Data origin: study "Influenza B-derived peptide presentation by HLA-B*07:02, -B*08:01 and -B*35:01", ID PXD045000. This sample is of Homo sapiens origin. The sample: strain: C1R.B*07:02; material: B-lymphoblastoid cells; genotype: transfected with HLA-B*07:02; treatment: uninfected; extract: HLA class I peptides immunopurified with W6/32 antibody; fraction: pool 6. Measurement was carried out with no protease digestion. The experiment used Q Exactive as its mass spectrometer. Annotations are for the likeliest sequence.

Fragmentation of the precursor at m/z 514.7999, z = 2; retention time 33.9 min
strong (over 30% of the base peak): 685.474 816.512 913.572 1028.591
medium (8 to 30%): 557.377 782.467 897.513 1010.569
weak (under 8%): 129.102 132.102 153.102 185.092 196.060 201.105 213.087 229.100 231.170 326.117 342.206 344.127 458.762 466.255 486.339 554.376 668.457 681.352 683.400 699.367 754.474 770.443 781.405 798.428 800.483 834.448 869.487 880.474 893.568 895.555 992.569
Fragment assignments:
- y1+, 132.102
- a2+, 185.092
- internal-PM-CO, 201.105
- b2+, 213.087
- internal-PM, 229.100
- y2+, 231.170
- b3-H2O+, 326.117
- b3+, 344.127
- y4+, 486.339
- y5+, 557.377
- b6-H2O+, 681.352
- internal-PMKARV, 683.400
- y6+, 685.474
- b6+, 699.367
- b7-NH3+, 781.405
- b7+, 798.428
- y7+, 816.512
- b8-NH3+, 880.474
- y8+, 913.572
- precursor+, 1028.591
Rank 1: DPMKARVVL
Conf.: very strong
Other possibilities: none
Elemental formula: C45H81N13O12S | Precursor error: +0.4 ppm | Share of listed intensity explained: 78% | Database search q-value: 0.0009 | Taxon: Homo sapiens | Neutral mass: 1027.585 Da | Order not fixed by the main ion series: none